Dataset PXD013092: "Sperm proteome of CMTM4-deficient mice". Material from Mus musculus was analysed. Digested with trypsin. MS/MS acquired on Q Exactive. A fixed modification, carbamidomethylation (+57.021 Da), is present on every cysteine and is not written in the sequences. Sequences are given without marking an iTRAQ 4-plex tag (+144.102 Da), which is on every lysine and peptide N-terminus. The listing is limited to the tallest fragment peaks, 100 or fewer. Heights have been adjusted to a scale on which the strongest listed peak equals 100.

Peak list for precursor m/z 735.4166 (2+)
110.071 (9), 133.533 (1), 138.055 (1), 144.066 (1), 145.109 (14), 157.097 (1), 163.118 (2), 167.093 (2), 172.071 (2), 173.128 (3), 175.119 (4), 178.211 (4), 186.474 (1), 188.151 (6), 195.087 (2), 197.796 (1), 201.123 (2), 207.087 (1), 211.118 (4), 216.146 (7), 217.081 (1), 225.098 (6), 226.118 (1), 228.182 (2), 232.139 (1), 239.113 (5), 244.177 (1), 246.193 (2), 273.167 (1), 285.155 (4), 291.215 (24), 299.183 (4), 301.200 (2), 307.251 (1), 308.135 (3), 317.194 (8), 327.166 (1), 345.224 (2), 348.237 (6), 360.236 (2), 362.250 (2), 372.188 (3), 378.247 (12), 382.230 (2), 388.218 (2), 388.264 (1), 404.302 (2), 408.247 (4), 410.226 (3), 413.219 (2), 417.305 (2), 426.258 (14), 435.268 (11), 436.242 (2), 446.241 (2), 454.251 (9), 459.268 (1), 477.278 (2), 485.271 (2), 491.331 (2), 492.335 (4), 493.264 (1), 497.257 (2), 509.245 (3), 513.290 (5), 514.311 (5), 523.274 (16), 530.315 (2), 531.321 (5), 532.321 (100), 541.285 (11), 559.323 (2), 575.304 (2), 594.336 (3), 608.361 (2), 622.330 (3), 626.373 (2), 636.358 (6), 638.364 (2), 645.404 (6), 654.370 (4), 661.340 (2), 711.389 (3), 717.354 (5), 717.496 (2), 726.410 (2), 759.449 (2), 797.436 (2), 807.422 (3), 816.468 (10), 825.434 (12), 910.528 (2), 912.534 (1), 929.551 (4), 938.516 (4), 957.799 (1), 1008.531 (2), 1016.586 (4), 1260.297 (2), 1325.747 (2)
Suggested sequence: ATHSIGNIPGSK (confidence 0.99)
Modified residues: only the fixed ones
Chemical formula: C58[13C]6H108N18[15N]2O19
Calculated monoisotopic mass: 1468.8242 Da
Error: -3.7 ppm
Matched intensity: 75%
Cleavages seen: 11 of 11
Source protein: Fibrous sheath CABYR-binding protein (Fscb, A1EGX6)
Organism: Mus musculus
Observed mass: 1468.819 Da
Order taken from the database: none
Assigned peaks: y1 (291.22), y2 (378.25), y3 (435.27), y4 (532.32), y5 (645.40), y6 (759.45), y7 (816.47), y8 (929.55), y9 (1016.59), b1 (216.15), b2 (317.19), b3 (454.25), b4 (541.29), b5 (654.37), b6 (711.39), b7 (825.43), b7²⁺ (413.22), b8 (938.52), y2-H2O (360.24), y4-H2O (514.31), y8-NH3 (912.53), b2-H2O (299.18), b3-H2O (436.24), b4-H2O (523.27), b5-H2O (636.36), b7-H2O (807.42), a1 (188.15), a3 (426.26), a4 (513.29), a5 (626.37), a7 (797.44), a8 (910.53), precursor-H2O²⁺ (726.41), internal-GN (172.07), internal-SI-CO (173.13), internal-SI (201.12), internal-HS-H2O (207.09), internal-TH-CO (211.12), internal-HS (225.10), internal-TH (239.11), internal-IGN (285.16), internal-SIGN (372.19), Imm-H (110.07), cleaved tag (145.11)